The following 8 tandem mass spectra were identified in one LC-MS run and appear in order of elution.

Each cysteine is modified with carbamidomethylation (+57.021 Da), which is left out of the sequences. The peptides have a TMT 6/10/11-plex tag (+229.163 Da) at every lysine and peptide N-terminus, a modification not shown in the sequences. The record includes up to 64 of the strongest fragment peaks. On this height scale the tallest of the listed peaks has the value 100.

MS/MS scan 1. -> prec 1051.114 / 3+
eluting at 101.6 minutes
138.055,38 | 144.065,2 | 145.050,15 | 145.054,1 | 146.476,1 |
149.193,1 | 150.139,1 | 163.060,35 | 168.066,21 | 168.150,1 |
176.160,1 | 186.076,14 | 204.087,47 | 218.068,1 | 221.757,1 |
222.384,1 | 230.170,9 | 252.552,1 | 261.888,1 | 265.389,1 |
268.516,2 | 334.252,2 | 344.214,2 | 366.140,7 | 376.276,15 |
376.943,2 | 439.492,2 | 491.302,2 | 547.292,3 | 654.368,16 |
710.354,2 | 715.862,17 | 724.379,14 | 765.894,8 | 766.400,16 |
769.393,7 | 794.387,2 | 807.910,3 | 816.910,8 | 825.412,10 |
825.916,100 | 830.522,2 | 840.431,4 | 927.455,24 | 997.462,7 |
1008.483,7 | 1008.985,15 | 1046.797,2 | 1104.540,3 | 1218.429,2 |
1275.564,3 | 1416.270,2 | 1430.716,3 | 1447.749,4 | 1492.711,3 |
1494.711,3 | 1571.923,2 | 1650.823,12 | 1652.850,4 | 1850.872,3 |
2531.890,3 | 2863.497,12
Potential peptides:
  N(HexNAc2Hex8)YTADYDK isolated at M+1	90%
Chemical formula: C123[13C]8H206N14[15N]2O71
Monoisotopic mass: 3149.3210 Da
Peak labels:
376.276,y1
491.302,y2
654.368,y3
769.393,y4
840.431,y5
1104.540,y7
344.214,b1
794.387,b5
138.055,HexNAc fragment
144.065,HexNAc fragment
168.066,HexNAc-2H2O
186.076,HexNAc-H2O
204.087,HexNAc
366.140,HexHexNAc
724.379,Y0^2
825.916,Y1^2
927.455,Y2^2
1008.483,Y3^2
1447.749,Y0
1650.823,Y1
230.170,cleaved tag
1008.985,Y3^2+i

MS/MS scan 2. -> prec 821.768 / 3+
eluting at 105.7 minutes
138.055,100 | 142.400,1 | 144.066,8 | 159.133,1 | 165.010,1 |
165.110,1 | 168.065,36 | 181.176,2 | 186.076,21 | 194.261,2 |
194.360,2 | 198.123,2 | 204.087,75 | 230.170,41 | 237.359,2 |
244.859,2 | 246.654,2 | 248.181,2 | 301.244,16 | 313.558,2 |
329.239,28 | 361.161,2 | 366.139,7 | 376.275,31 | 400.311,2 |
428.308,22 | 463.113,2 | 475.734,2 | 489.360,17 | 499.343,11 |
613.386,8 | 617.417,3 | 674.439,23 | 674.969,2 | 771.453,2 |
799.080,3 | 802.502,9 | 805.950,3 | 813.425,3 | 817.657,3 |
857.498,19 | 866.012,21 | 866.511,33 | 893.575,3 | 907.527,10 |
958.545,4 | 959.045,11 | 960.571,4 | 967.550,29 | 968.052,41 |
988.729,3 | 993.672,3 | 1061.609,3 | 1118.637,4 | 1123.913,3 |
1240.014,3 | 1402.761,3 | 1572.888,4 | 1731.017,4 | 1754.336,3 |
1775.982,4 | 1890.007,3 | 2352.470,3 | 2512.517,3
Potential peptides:
  VVAN(HexNAc2Hex2)GTGTQGQLK isolated at M+2	90%
Chemical formula: C97[13C]8H179N21[15N]2O43
Monoisotopic mass: 2460.2736 Da
Protein: Beta-glucuronidase (GUSB, P08236)
Peak labels:
376.275,y1
489.360,y2
617.417,y3
674.439,y4
802.502,y5
960.571,y7
1061.609,y8
1118.637,y9
329.239,b1
428.308,b2
499.343,b3
613.386,b4
771.453,b6
301.244,a1
400.311,a2
138.055,HexNAc fragment
144.066,HexNAc fragment
168.065,HexNAc-2H2O
186.076,HexNAc-H2O
204.087,HexNAc
366.139,HexHexNAc
866.012,Y0^2
967.550,Y1^2
1731.017,Y0
230.170,cleaved tag
866.511,Y0^2+i
968.052,Y1^2+i

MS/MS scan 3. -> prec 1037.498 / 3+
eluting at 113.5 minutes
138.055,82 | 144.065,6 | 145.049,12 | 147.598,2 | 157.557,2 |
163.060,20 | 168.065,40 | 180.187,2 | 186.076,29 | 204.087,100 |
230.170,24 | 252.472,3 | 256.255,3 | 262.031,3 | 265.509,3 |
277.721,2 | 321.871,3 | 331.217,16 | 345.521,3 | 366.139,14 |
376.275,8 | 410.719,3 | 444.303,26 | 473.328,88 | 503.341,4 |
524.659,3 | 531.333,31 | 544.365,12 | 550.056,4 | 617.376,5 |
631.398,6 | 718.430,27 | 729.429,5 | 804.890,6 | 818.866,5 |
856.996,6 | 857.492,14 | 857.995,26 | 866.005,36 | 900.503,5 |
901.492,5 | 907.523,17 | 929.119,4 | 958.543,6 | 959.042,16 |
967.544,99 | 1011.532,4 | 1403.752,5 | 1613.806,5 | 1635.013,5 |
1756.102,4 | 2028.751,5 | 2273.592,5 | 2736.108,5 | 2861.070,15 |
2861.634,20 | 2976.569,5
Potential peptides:
  TLSPTGN(HexNAc2Hex6)ISSAPK isolated at M+1	90%
Chemical formula: C122[13C]8H219N19[15N]2O64
Monoisotopic mass: 3108.4737 Da
Protein: SUN domain-containing protein 1 (SUN1, O94901)
Peak labels:
376.275,y1
473.328,y2
544.365,y3
631.398,y4
718.430,y5
331.217,b1
444.303,b2
531.333,b3
729.429,b5
900.503,b7
503.341,a3
138.055,HexNAc fragment
144.065,HexNAc fragment
168.065,HexNAc-2H2O
186.076,HexNAc-H2O
204.087,HexNAc
366.139,HexHexNAc
866.005,Y0^2
967.544,Y1^2
230.170,cleaved tag

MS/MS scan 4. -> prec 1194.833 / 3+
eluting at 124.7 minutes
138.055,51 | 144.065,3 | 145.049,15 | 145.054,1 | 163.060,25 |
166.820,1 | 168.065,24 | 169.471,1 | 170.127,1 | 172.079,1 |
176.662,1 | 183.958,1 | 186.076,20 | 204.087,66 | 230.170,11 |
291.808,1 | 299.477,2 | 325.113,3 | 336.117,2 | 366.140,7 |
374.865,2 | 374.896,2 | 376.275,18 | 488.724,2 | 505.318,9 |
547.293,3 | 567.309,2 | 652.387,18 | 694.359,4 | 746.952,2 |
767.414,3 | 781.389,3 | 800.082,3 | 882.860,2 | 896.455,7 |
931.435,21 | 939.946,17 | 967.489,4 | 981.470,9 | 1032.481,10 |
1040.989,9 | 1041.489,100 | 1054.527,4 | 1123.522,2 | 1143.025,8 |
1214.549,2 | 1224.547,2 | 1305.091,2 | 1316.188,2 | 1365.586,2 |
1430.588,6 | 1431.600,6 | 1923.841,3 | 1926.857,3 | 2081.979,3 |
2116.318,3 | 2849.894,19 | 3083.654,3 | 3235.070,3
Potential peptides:
  N(HexNAc2Hex8)FSSCSAEDFEK isolated at M+1	90%
Chemical formula: C139[13C]8H231N19[15N]2O78S
Monoisotopic mass: 3580.4685 Da
Protein: Disintegrin and metalloproteinase domain-containing protein 9 (ADAM9, Q13443)
Peak labels:
376.275,y1
505.318,y2
652.387,y3
767.414,y4
896.455,y5
967.489,y6
1054.527,y7
1214.549,y8
138.055,HexNAc fragment
144.065,HexNAc fragment
168.065,HexNAc-2H2O
186.076,HexNAc-H2O
204.087,HexNAc
366.140,HexHexNAc
939.946,Y0^2
1041.489,Y1^2
1143.025,Y2^2
1305.091,Y4^2
2081.979,Y1
230.170,cleaved tag

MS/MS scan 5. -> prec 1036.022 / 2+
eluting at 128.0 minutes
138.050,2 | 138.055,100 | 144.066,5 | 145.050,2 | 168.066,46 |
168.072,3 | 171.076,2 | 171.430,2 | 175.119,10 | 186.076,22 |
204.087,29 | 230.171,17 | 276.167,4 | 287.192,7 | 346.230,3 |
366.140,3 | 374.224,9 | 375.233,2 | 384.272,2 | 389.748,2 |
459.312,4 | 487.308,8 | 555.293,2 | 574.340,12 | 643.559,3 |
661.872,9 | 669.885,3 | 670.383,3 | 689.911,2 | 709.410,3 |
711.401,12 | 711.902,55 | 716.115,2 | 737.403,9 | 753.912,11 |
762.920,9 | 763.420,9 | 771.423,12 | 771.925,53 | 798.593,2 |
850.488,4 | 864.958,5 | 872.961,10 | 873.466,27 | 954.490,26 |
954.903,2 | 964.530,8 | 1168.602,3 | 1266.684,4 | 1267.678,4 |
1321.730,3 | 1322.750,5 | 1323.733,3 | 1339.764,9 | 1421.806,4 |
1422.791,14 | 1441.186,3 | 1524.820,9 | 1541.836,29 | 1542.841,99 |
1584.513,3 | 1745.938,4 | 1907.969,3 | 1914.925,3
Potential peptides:
  GSLSYLN(HexNAc2Hex2)VTR isolated at M+2	90%
Chemical formula: C84[13C]4H146N17[15N]O38
Monoisotopic mass: 2068.0150 Da
Protein: Cathepsin D (CTSD, P07339)
Peak labels:
175.119,y1
276.167,y2
375.233,y3
287.192,b1
374.224,b2
487.308,b3
574.340,b4
737.403,b5
850.488,b6
964.530,b7
346.230,a2
459.312,a3
709.410,a5
138.055,HexNAc fragment
144.066,HexNAc fragment
168.066,HexNAc-2H2O
186.076,HexNAc-H2O
204.087,HexNAc
366.140,HexHexNAc
669.885,Y0^2
771.423,Y1^2
872.961,Y2^2
1541.836,Y1
230.171,cleaved tag
670.383,Y0^2+i
771.925,Y1^2+i
873.466,Y2^2+i
1542.841,Y1+i

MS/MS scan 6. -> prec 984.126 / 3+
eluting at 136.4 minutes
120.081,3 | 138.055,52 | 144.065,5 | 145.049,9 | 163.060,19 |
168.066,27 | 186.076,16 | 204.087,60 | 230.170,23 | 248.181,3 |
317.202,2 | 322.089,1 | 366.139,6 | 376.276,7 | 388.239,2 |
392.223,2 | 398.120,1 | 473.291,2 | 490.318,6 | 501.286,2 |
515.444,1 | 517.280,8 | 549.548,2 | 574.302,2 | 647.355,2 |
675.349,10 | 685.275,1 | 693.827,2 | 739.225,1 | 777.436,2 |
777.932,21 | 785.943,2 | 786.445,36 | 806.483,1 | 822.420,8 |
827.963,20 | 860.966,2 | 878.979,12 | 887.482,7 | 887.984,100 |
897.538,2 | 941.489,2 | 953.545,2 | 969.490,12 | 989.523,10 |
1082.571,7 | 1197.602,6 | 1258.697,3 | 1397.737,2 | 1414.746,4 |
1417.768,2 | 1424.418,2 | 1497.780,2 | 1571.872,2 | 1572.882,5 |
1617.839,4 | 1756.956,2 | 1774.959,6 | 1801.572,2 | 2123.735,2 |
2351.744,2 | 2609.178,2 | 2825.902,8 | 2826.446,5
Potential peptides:
  SAEGTFFIN(HexNAc2Hex6)K	90%
Chemical formula: C119[13C]8H202N16[15N]2O60
Monoisotopic mass: 2949.3518 Da
Protein: Beta-hexosaminidase subunit alpha (HEXA, P06865)
Peak labels:
376.276,y1
490.318,y2
897.538,y5
317.202,b1
388.239,b2
517.280,b3
574.302,b4
675.349,b5
822.420,b6
969.490,b7
1082.571,b8
473.291,y2-17
647.355,a5
941.489,a7
138.055,HexNAc fragment
144.065,HexNAc fragment
168.066,HexNAc-2H2O
186.076,HexNAc-H2O
204.087,HexNAc
366.139,HexHexNAc
786.445,Y0^2
887.984,Y1^2
989.523,Y2^2
1571.872,Y0
1774.959,Y1
120.081,imm. F
230.170,cleaved tag

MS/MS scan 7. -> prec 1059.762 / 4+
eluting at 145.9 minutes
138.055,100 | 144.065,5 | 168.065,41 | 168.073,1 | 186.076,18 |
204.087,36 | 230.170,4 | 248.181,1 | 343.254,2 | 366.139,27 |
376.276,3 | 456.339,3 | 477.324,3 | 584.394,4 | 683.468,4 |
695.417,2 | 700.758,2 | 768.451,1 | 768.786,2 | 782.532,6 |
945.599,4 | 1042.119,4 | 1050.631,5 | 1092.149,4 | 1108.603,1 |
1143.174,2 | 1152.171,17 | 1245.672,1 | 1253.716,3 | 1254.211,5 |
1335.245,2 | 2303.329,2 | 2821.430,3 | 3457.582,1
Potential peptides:
  LLQVVYLHSNNITK carrying about 2134 Da of N-glycan of unsettled composition, taking the precursor as the M+2 isotope peak	90%
Peak labels:
376.276,y1
477.324,y2
343.254,b1
456.339,b2
584.394,b3
683.468,b4
782.532,b5
945.599,b6
138.055,HexNAc fragment
144.065,HexNAc fragment
168.065,HexNAc-2H2O
186.076,HexNAc-H2O
204.087,HexNAc
366.139,HexHexNAc
700.758,Y0^3
768.451,Y1^3
1050.631,Y0^2
1152.171,Y1^2
1253.716,Y2^2
2303.329,Y1
230.170,cleaved tag
768.786,Y1^3+i
1254.211,Y2^2+i

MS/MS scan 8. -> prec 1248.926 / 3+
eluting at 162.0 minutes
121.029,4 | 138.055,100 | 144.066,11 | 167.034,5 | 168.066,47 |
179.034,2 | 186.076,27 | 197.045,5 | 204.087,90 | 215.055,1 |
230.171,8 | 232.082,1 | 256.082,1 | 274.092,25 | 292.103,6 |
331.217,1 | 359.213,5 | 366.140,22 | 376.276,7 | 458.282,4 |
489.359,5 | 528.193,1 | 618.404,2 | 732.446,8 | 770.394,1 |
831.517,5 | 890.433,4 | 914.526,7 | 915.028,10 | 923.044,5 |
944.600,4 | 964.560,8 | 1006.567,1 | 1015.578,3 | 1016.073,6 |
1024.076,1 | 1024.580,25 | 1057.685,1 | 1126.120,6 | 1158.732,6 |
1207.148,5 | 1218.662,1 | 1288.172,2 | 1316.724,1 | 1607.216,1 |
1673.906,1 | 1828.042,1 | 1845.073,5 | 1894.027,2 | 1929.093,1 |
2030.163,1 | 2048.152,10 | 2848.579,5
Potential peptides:
  EVNDTLLVNELK carrying about 1899 Da of N-glycan of unsettled composition, taking the precursor as the M+1 isotope peak	90%
Peak labels:
376.276,y1
489.359,y2
618.404,y3
732.446,y4
831.517,y5
944.600,y6
1057.685,y7
1158.732,y8
359.213,b1
458.282,b2
770.394,b5-18
331.217,a1
138.055,HexNAc fragment
144.066,HexNAc fragment
168.066,HexNAc-2H2O
186.076,HexNAc-H2O
204.087,HexNAc
366.140,HexHexNAc
528.193,Hex2HexNAc
923.044,Y0^2
1024.580,Y1^2
1126.120,Y2^2
1207.148,Y3^2
1288.172,Y4^2
1845.073,Y0
2048.152,Y1
230.171,cleaved tag

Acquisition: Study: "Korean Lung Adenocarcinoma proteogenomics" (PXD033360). The specimen is from Homo sapiens. Protein digestion was performed with trypsin. Tandem mass spectra were obtained on Q Exactive by means of HCD fragmentation.